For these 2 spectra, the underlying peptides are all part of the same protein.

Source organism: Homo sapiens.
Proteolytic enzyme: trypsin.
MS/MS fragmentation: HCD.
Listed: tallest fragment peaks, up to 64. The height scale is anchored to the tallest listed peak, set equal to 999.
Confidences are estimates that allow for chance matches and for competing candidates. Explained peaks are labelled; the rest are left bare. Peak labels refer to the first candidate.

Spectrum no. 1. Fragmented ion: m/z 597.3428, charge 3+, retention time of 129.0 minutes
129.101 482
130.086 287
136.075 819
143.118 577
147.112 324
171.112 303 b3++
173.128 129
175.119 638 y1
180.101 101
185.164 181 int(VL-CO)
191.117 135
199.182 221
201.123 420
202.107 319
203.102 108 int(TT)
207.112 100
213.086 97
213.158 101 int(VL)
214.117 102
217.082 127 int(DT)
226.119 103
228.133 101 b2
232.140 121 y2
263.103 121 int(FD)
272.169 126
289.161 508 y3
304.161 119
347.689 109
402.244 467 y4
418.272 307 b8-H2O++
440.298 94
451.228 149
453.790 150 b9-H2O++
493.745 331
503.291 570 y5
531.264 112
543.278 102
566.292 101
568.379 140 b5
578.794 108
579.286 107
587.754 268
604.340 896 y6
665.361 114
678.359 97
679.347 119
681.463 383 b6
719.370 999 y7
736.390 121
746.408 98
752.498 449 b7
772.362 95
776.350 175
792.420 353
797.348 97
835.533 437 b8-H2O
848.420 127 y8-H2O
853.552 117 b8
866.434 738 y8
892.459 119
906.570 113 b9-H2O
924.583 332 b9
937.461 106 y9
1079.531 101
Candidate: (+42.01)-GKLKVLATAFDTTLGGR (prob. 0.95)

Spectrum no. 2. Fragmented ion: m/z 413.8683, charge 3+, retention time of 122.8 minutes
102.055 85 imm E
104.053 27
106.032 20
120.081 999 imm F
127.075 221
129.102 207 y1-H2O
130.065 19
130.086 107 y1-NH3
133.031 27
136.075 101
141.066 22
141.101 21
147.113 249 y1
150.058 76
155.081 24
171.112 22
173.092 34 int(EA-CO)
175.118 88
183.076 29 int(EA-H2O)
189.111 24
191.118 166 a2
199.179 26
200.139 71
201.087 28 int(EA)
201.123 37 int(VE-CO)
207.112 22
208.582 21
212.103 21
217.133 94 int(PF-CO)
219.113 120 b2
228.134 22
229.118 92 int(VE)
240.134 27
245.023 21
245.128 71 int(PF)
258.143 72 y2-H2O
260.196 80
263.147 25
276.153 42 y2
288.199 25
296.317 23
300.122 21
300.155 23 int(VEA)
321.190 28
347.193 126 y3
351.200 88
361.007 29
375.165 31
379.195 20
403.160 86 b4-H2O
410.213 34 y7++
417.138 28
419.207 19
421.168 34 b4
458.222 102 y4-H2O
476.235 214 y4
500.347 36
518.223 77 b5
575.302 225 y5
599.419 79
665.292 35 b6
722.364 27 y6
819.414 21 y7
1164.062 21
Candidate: AFSDPFVEAEK (prob. 0.99)

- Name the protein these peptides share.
  Heat shock 70 kDa protein 4 (HSPA4, P34932).

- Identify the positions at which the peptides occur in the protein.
  AFSDPFVEAEK (74-84), GKLKVLATAFDTTLGGR (218-234).

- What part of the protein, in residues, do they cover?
  Coverage by residue: 28 of 840 (3%).